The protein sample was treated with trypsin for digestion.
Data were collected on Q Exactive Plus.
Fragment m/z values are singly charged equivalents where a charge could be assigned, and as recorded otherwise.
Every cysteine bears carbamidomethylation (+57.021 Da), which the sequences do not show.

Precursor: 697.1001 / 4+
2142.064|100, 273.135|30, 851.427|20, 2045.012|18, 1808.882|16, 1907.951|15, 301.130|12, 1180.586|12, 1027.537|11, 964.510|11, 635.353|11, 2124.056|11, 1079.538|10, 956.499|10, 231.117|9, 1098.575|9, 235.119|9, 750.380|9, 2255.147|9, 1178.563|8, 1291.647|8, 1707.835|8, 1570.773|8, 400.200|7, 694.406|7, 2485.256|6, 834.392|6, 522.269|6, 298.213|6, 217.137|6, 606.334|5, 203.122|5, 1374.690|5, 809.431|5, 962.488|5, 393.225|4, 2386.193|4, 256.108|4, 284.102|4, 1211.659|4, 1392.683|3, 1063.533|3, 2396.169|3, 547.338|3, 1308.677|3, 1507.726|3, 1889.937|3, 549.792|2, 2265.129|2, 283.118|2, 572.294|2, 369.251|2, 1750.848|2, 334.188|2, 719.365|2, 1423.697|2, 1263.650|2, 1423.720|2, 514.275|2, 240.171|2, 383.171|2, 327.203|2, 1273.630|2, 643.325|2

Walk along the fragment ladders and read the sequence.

Precursor m/z 697.1001 at 4+ works out to 2784.371 Da neutral mass.

y fragments, read from the C-terminus, starting with one water and one proton (19.018):
y 393.225: +374.207 = residues left unassigned
y 522.269: +129.044 = E
y 635.353: +113.084 = L/I
y 750.380: +115.027 = D
y 851.427: +101.047 = T
y 964.510: +113.083 = L/I
y 1079.538: +115.028 = D
y 1180.586: +101.048 = T
y 1308.677: +128.091 = K
y 1423.697: +115.020 = D
y 1570.773: +147.076 = F
y 1707.835: +137.062 = H
y 1808.882: +101.047 = T
y 1907.951: +99.069 = V
y 2045.012: +137.061 = H
y 2142.064: +97.052 = P
y 2255.147: +113.083 = L/I
y 2386.193: +131.046 = M
y 2485.256: +99.063 = V
What remains between the final y ion and the whole peptide (MH+)? 300.12 = a gap that fits H + Y, or N + W (order open)

b ions in order from the N-terminus, measured from a proton (1.007):
b2 301.130: +300.123 = a gap that fits H + Y, or N + W (order open)
b3 400.200: +99.070 = V

Together the steps give [300.123 Da]VMLPHVTHFDKTDLTDLE[374.207 Da], with each open stretch written as its mass. L stands for leucine or isoleucine, which have the same mass.

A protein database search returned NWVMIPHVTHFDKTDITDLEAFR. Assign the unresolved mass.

300.123 Da is NW, whose residues add up to 300.122.
374.207 Da is AFR, whose residues add up to 374.207.
Total: 2784.369 Da calculated, 2784.371 Da from the precursor.

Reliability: very high, 99%
Peak identities: y18 2142.064 | a2 273.135 | y7 851.427 | y17 2045.012 | y15 1808.882 | y16 1907.951 | b2 301.130 | y10 1180.586 | y8 964.510 | y5 635.353 | y18-H2O 2124.056 | y9 1079.538 | internal VM 231.117 | internal PH 235.119 | y6 750.380 | y19 2255.147 | y11-NH3 1291.647 | y14 1707.835 | y13 1570.773 | b3 400.200 | y21 2485.256 | y4 522.269 | internal VM-CO 203.122 | y3 393.225 | y20 2386.193 | b2-NH3 284.102 | y11 1308.677 | y16-H2O 1889.937 | b2-H2O 283.118 | internal PHVTH 572.294 | internal PHV 334.188 | internal PHVTHF 719.365 | y12 1423.697 | b3-NH3 383.171